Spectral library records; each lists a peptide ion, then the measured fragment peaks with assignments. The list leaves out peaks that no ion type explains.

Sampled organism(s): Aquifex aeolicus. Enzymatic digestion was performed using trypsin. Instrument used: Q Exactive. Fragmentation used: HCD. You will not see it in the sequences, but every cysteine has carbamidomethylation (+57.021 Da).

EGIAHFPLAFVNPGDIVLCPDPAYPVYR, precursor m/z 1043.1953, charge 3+
175.118;3 "y1"
213.086;4 "internal-PD"
213.159;2 "internal-IV"
270.107;43 "internal-PGD"
274.121;4 "internal-LC"
338.181;2 "y2"
361.186;3 "internal-FVN"
373.116;4 "internal-CPD"
373.189;2 "internal-VLC"
381.176;3 "internal-PDPA"
383.191;14 "internal-PGDI"
384.150;19 "internal-NPGD"
433.230;7 "b8^2"
482.259;9 "internal-PGDIV"
508.250;4 "b5"
534.302;34 "y4"
539.269;4 "y9^2"
542.285;5 "b10^2"
591.816;3 "b11^2"
595.343;4 "internal-PGDIVL"
619.285;8 "y10^2"
627.323;3 "a6"
637.308;3 "b6-18"
648.838;6 "b12^2"
655.317;17 "b6"
697.364;7 "y5"
774.877;6 "b15-17^2"
783.389;17 "b15^2"
831.419;3 "b16-17^2"
839.930;8 "b16^2"
865.453;100 "b8"
889.464;4 "b17^2"
916.452;3 "y16^2"
918.479;3 "b9-18"
936.490;14 "b9"
980.479;5 "y8"
1065.551;2 "b10-18"
1077.532;71 "y9"
1083.557;15 "b10"
1164.617;4 "b11-18"
1182.626;24 "b11"
1237.562;40 "y10"
1278.658;6 "b12-18"
1279.656;6 "b12-18 isotope"
1296.669;40 "b12"
1350.647;36 "y11"
1449.715;13 "y12"
1548.751;2 "b15-17"
1562.799;2 "y13"
1565.771;8 "b15"
1678.851;5 "b16"
1777.920;4 "b17"
1831.897;3 "y16"
1891.009;3 "b18"
2051.052;2 "b19"
Chance of being right: 0.99